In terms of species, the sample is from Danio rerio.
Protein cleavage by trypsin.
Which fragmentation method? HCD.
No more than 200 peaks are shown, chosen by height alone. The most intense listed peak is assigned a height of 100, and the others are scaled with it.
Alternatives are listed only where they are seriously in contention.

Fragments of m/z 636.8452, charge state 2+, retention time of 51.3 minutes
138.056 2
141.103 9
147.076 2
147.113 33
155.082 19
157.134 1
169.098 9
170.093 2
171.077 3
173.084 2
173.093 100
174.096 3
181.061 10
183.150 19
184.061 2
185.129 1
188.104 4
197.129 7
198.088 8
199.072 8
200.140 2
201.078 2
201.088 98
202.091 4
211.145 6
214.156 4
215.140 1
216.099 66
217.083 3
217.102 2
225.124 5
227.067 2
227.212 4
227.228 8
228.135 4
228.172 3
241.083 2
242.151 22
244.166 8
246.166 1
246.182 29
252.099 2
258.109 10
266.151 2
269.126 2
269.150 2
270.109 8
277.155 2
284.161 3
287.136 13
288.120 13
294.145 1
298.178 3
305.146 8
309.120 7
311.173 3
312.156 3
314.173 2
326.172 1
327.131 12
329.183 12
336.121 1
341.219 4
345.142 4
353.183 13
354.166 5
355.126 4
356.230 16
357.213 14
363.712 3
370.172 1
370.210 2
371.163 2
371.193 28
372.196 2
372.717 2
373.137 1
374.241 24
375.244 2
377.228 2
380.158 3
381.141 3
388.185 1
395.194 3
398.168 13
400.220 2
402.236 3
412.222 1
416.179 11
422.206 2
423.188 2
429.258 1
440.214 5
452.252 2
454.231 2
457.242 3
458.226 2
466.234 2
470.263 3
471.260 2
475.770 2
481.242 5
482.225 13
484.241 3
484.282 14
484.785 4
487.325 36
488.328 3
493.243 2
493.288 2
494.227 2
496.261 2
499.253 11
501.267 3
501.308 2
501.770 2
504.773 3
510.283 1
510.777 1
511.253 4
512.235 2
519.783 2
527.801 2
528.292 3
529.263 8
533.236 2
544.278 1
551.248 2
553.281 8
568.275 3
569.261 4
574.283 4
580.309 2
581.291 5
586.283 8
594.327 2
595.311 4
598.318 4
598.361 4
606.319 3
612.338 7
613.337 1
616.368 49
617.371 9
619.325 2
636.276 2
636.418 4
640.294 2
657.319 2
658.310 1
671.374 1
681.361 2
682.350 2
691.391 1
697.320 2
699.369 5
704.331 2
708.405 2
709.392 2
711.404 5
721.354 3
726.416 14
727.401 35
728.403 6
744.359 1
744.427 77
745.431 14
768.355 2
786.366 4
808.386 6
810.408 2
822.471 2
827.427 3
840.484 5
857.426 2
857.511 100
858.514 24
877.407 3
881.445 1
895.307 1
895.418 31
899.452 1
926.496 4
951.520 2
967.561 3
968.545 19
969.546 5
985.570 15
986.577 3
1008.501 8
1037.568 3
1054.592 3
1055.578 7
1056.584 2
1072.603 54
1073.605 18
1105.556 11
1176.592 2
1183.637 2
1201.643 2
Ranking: {"AESQLQELQVK": "99%"}
Modifications: none; Molecular formula: C54H93N15O20; Precursor error: +2.9 ppm; Explained intensity: 73%; Bond coverage: 10 of 10; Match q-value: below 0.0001; Stretches of unproven order: none
Peak identities: 147.113 y1, 173.093 a2, 174.096 a2 iso1, 188.104 internal-SQ-CO, 198.088 internal-SQ-H2O, 199.072 internal-ES-H2O, 200.140 internal-QV-CO, 201.088 b2, 202.091 b2 iso1, 214.156 internal-QL-CO, 216.099 internal-SQ, 217.083 internal-ES, 217.102 internal-SQ iso1, 228.135 internal-QV, 228.172 y2-H2O, 242.151 internal-QL, 246.182 y2, 258.109 internal-QE, 270.109 b3-H2O, 288.120 b3, 311.173 internal-SQL-H2O, 327.131 internal-ESQ-H2O, 329.183 internal-SQL, 341.219 internal-LQV, 345.142 internal-ESQ, 353.183 internal-LQE-H2O, 356.230 y3-H2O, 357.213 y3-NH3, 363.712 y6-H2O++, 370.210 internal-QLQ, 371.193 internal-LQE, 372.196 internal-LQE iso1, 372.717 y6++, 374.241 y3, 375.244 y3 iso1, 388.185 a4, 398.168 b4-H2O, 416.179 b4, 429.258 y7++, 457.242 internal-SQLQ, 458.226 internal-ESQL, 470.263 internal-ELQV, 484.282 y8-H2O++, 484.785 y8-H2O++ iso1, 487.325 y4, 488.328 y4 iso1, 493.288 y8++, 499.253 internal-QLQE, 501.267 a5, 511.253 b5-H2O, 512.235 b5-NH3, 527.801 y9-H2O++, 528.292 y9-NH3++, 529.263 b5, 598.361 y5-H2O, 616.368 y5, 617.371 y5 iso1, 640.294 b6-NH3, 657.319 b6, 726.416 y6-H2O, 727.401 y6-NH3, 728.403 y6-NH3 iso1, 744.427 y6, 745.431 y6 iso1, 768.355 b7-H2O, 786.366 b7, 840.484 y7-NH3, 857.511 y7, 858.514 y7 iso1, 881.445 b8-H2O, 899.452 b8, 967.561 y8-H2O, 968.545 y8-NH3, 969.546 y8-NH3 iso1, 985.570 y8, 986.577 y8 iso1, 1054.592 y9-H2O, 1055.578 y9-NH3, 1056.584 y9-NH3 iso1, 1072.603 y9, 1073.605 y9 iso1, 1183.637 y10-H2O, 1201.643 y10